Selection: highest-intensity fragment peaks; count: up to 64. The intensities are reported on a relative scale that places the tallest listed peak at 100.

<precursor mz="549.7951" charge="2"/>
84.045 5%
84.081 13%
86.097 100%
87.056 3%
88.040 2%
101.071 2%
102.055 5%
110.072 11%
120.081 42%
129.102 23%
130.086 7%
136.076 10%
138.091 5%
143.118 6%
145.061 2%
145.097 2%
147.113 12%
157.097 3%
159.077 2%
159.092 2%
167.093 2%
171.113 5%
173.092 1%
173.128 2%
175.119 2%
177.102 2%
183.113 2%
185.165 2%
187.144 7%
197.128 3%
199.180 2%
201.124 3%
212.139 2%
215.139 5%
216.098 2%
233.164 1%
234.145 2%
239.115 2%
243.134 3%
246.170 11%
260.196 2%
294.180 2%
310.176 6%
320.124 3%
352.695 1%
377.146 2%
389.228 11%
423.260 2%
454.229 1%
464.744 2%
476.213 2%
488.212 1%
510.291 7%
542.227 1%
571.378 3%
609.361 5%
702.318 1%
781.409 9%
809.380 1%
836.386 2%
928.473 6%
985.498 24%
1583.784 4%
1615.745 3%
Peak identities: y(1) +K at 147.11; y(2) +Y at 310.18; y(3) +L at 423.26; y(4) +S at 510.29; y(5) +V at 609.36; y(6) +D(+57.02) at 781.41; y(7) +F at 928.47; y(7)(2+) at 464.74; y(8) +G at 985.50; b(2) +IG at 171.11; y(1)-H2O at 129.10; y(1)-NH3 at 130.09; a(2) at 143.12; SL-CO internal at 173.13; SL-H2O internal at 183.11; SL internal at 201.12; FD(+57.02) internal at 320.12; GFD(+57.02) internal at 377.15; GFD(+57.02)V internal at 476.21; immonium K-NH3 at 84.08; immonium L/I at 86.10; immonium F at 120.08; immonium Y at 136.08
Suggested sequence: IGFD(+57.02)VSLYK
Estimated confidence: highly likely
Precursor error: -0.1 ppm
Matched intensity: 70%
Bonds covered: 8 of 8
From protein: SusC-like TonB-dependent receptor (Fjoh_0403, A5FMY7)
Position in protein: 758-766
Species: Flavobacterium johnsoniae
Order not fixed by the main ion series: none

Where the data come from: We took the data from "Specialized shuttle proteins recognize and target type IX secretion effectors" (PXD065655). Species of origin: Flavobacterium johnsoniae. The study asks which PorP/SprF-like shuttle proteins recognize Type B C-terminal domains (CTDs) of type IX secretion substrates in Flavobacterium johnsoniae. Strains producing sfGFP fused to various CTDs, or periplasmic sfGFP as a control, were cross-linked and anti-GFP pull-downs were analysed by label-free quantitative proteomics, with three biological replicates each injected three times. Cells cross-linked with DSSO, lysed in DDM, anti-GFP agarose pull-down, short SDS-PAGE stacking, in-gel trypsin digest; nanoLC C18 50 cm, Q Exactive Plus, data-dependent top-10 HCD, label-free quantification. Protein digestion was performed with trypsin. The mass spectrometer was Q Exactive Plus. Charge deconvolution was applied to those fragments whose charge was readable.